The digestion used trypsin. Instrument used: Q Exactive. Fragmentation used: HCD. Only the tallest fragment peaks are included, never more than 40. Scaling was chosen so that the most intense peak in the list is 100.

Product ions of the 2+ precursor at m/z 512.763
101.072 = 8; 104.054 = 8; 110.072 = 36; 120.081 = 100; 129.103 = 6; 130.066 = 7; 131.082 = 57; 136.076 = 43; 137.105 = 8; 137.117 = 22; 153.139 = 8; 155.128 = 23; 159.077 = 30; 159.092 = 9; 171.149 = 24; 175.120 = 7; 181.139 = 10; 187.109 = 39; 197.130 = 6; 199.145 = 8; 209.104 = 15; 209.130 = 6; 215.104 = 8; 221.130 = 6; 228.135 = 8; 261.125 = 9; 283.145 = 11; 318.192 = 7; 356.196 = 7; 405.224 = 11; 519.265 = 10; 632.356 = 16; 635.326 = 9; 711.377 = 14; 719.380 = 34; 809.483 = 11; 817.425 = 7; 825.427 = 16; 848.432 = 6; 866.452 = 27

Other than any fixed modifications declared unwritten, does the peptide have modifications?
Yes, a heavy SILAC label on K9.

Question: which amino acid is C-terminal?
It is lysine (K).

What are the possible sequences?
* SAFSLNSYK[Label:13C(6)15N(2)] | very high

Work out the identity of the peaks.
120.081 imm F | 131.082 a2 | 136.076 imm Y | 137.117 y1-H2O | 155.128 y1 | 159.077 b2 | 228.135 internal LN | 318.192 y2 | 405.224 y3 | 519.265 y4 | 632.356 y5 | 719.380 y6 | 866.452 y7

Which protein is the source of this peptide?
Fucose-1-phosphate guanylyltransferase (FPGT, O14772), residues 565 to 573.

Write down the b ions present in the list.
b2.

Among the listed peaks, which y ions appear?
y1, y2, y3, y4, y5, y6 and y7.